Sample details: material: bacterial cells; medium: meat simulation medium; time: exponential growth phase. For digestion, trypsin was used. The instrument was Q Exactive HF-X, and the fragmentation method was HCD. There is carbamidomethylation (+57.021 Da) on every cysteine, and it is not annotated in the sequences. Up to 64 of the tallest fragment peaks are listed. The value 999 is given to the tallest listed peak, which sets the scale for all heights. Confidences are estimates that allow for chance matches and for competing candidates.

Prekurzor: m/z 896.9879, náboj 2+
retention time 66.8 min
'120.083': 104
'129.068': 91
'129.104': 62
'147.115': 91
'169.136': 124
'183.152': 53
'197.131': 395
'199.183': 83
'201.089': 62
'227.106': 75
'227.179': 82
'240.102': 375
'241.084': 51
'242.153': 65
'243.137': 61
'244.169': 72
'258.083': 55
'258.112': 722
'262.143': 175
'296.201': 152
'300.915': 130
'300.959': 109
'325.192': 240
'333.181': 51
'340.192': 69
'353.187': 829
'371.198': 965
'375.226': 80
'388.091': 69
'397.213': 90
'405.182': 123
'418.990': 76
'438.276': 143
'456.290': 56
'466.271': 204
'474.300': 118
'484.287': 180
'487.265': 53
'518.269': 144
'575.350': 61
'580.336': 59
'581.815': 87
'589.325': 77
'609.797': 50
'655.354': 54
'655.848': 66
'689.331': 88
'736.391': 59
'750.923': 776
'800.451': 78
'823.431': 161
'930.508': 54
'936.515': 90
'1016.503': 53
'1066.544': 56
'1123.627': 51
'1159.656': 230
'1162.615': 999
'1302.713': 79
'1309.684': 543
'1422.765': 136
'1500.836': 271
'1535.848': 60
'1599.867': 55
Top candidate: EQLIFPEISFDLVDK, probability 99%
Modifications: none
Elemental formula: C84H129N17O26
Monoisotopic mass: 1791.9295 Da
Explained intensity: 60%
Backbone bonds with an ion: 11 of 14
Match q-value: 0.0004
Protein match: Large ribosomal subunit protein uL5 (rplE, A0A1D2KUG4)
Location: 134-148
Taxon: Brochothrix thermosphacta
Ions assigned:
immonium F: 120.083
y1-H2O: 129.104
y1: 147.115
int LI-CO: 199.183
int PE: 227.106
int LI: 227.179
b2-H2O: 240.102
b2-NH3: 241.084
int QL: 242.153
int EI: 243.137
b2: 258.112
y2: 262.143
int PEI: 340.192
b3-H2O: 353.187
b3: 371.198
y4-H2O: 456.290
b4-H2O: 466.271
y4: 474.300
b4: 484.287
int IFPE: 487.265
y10^2+: 581.815
y5: 589.325
y6: 736.391
y7: 823.431
y8: 936.515
y10: 1162.615
y11: 1309.684
y12: 1422.765
y13: 1535.848